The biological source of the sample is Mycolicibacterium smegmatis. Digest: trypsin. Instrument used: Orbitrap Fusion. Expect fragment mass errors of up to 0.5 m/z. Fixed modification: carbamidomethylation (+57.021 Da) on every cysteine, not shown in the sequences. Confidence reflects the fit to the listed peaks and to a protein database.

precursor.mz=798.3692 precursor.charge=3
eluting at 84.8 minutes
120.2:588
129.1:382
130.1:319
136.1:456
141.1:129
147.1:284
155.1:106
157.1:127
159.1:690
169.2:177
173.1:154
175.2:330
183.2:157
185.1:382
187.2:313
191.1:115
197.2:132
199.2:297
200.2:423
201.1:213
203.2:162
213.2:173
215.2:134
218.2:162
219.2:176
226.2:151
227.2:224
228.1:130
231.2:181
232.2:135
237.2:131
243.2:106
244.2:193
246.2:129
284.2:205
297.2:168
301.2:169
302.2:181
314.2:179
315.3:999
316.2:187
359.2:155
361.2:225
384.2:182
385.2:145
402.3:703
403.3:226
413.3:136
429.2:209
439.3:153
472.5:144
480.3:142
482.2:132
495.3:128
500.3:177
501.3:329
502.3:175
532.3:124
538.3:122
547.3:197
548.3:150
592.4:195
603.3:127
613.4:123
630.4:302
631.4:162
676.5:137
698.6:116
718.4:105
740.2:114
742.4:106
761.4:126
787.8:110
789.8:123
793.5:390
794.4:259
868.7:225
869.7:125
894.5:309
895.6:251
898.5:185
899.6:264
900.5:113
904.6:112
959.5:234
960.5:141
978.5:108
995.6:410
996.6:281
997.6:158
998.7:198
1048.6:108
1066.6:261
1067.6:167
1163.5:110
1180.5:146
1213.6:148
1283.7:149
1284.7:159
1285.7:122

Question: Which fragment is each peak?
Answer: {"y(1)": 147.1, "y(2)": 218.2, "y(3)": 315.3, "y(4)": 402.3, "y(5)": 501.3, "y(6)": 630.4, "y(7)": 793.5, "y(8)": 894.5, "y(9)": 995.6, "y(10)": 1066.6, "y(11)": 1213.6, "y(12)": 1284.7, "b(2)": 129.1, "b(4)": 429.2, "b(5)": 592.4, "b(11)": 1180.5, "y(2)-H2O": 200.2, "y(9)-NH3": 978.5, "y(10)-H2O": 1048.6, "b(3)-H2O or y(3)-H2O": 297.2, "imm F": 120.2, "imm Y": 136.1, "imm W": 159.1, "y(4) isotope": 403.3, "y(6) isotope": 631.4, "y(7) isotope": 794.4, "y(10) isotope": 1067.6, "y(12) isotope": 1285.7}

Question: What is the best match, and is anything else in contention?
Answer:
1. AGWNYGETTEAFATTYEVSPAK 99%

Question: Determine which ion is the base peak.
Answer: The peak at m/z 315.3 belongs to y(3), i.e. the last 3 residues (PAK), charge 1+.

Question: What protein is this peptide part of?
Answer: Pyruvate synthase (MSMEG_4646, A0R171), residues 214 to 235.